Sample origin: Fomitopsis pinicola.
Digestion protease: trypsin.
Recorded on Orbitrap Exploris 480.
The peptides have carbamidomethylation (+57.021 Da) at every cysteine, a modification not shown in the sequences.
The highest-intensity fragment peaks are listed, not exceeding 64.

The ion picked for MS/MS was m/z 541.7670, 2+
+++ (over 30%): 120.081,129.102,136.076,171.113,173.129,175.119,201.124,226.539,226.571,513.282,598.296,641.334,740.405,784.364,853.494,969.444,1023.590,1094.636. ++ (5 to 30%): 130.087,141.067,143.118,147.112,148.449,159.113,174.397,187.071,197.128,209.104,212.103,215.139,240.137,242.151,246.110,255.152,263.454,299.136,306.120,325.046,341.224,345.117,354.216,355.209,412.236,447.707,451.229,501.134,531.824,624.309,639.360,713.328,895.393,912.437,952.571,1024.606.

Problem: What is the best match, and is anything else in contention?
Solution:
#1 LGQADFFER (confidence 0.99)

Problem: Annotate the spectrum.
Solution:
m/z 120.081: immonium F
m/z 143.118: a2
m/z 171.113: b2
m/z 175.119: y1
m/z 447.707: y7-H2O++
m/z 451.229: y3
m/z 598.296: y4
m/z 713.328: y5
m/z 784.364: y6
m/z 895.393: y7-NH3
m/z 969.444: y8
Likely also present: LSGTAVAAVLVQTGHAK (3+, m/z 541.65): y1 147.112, b2 201.124, y3 355.209, y5 513.282, y6 641.334, y7 740.405, y8 853.494, y10 1023.590, y11 1094.636